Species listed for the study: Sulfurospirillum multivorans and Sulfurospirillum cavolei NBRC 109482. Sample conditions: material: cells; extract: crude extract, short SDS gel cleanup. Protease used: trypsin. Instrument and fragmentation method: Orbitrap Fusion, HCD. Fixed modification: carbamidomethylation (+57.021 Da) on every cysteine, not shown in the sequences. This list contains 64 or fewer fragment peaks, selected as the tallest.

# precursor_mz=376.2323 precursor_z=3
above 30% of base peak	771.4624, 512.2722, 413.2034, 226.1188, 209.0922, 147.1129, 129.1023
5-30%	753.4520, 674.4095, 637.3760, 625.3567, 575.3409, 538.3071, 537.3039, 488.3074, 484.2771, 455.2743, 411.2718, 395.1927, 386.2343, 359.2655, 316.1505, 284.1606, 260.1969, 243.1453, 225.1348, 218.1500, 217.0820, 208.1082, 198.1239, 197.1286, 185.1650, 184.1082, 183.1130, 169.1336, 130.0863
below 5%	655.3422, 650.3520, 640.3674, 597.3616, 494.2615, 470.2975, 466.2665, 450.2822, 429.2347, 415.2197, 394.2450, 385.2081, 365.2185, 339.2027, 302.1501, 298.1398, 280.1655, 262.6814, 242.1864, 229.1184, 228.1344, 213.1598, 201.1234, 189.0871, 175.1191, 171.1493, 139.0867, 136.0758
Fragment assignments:
- 147.1129: y1+
- 260.1969: y2+
- 359.2655: y3+
- 488.3074: y4+
- 575.3409: y5+
- 674.4095: y6+
- 771.4624: y7+
- 386.2343: y7++
- 450.2822: y8++
- 228.1344: b2+
- 129.1023: y1-H2O+
- 130.0863: y1-NH3+
- 242.1864: y2-H2O+
- 470.2975: y4-H2O+
- 753.4520: y7-H2O+
- 339.2027: b3-NH3+
- 284.1606: int(PVS)
- 298.1398: int(VSE-H2O)
- 316.1505: int(VSE)
- 413.2034: int(PVSE)
- 415.2197: int(VSEV)
- 429.2347: int(SEVI)
- 512.2722: int(PVSEV)
- 625.3567: int(PVSEVI)
Plausible peptides:
* INKPVSEVIK: 99%
Modifications: none
Calculated monoisotopic mass: 1125.6758 Da
Share of listed intensity explained: 56%
Cleavages seen: 8 of 9
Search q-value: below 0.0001
Protein match: Translation initiation factor IF-2 (infB, A0AA86AJJ8)
Protein positions: 316-325
Organism: Sulfurospirillum multivorans
Residues the ladder does not order: I1-N2